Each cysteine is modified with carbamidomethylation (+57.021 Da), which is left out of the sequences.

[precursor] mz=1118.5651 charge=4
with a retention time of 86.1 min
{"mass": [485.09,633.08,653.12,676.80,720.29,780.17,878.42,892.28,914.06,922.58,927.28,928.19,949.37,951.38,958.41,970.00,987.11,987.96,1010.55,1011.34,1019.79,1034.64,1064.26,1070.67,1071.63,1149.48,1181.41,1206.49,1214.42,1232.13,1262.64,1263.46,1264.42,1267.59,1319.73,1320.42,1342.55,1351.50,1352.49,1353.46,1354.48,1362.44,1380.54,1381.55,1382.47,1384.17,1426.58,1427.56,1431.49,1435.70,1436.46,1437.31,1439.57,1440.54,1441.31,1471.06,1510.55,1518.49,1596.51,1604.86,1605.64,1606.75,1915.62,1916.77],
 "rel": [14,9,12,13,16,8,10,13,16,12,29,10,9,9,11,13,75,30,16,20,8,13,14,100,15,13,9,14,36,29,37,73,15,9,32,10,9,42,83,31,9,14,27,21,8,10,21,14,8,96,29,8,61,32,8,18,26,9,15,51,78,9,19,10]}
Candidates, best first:
1) IIQEEKLPVVLPEDTEIYMYEASEETVIEEEHVTLPQK (0.90)
Mods: none
Molecular formula: C200H316N44O69S
Matched intensity: 26%
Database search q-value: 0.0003
Measured neutral mass: 4470.231 Da
Stretches of unproven order: I1-L11, P12-T15, M19-Y20, A22-T34, L35-K38
Matched peaks:
* 1070.67 = y27+++
* 1605.64 = y27++
* 1263.46 = y21++
* 1262.64 = b11
* 1319.73 = y22++
* 485.09 = y4
* 970.00 = y17++
* 1034.64 = y18++
* 1384.17 = y23++
* 1267.59 = b21++
* 951.38 = y8 or b8
* 1181.41 = y20++

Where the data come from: Proteins were digested with trypsin. Note that fragmentation was by CID. The fragment scans are low resolution (about ±0.5 m/z).